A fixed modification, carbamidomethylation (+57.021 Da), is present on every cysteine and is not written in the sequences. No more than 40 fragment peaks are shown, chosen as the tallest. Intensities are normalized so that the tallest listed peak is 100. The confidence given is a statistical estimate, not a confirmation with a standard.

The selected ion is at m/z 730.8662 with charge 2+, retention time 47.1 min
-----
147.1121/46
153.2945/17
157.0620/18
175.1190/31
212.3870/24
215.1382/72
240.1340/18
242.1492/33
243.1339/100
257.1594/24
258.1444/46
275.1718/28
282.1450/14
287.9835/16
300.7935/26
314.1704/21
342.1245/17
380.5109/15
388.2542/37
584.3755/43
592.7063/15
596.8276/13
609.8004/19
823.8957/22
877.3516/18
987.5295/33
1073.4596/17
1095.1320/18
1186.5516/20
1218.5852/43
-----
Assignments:
* 147.1121 = y1
* 215.1382 = a2
* 242.1492 = int LQ
* 243.1339 = b2
* 257.1594 = y2-H2O
* 258.1444 = y2-NH3
* 275.1718 = y2
* 314.1704 = b3
* 388.2542 = y3
* 584.3755 = y5
* 609.8004 = y10^2+
* 877.3516 = b7
* 987.5295 = y8
* 1073.4596 = b9
* 1186.5516 = b10
* 1218.5852 = y10
Peptide: LQ[Deamidated]ACCDKPVLQK (confidence 0.98)
Modifications: deamidation on Q2; Chemical formula: C61H105N17O20S2; Calculated monoisotopic mass: 1459.7163 Da; Precursor mass error: +1.0 ppm; Explained intensity: 69%; Backbone bonds with an ion: 7 of 11; Protein: Albumin (Alb, P02770); Position in protein: 299-310; Neutral mass: 1459.718 Da; Residues whose order the peaks leave open: L1-Q2, C5-K7, P8-V9

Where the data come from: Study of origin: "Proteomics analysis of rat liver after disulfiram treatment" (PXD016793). organism=Rattus norvegicus. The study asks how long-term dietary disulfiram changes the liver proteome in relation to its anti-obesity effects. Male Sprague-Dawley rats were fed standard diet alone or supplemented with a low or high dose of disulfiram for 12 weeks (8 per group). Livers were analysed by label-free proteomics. Sample details: strain: Sprague-Dawley; material: liver; treatment: disulfiram; dose: 100 mg/kg body weight; medium: standard diet; time: 12 weeks. The enzyme used for digestion was trypsin. Spectra were acquired by HCD fragmentation; the instrument was Q Exactive.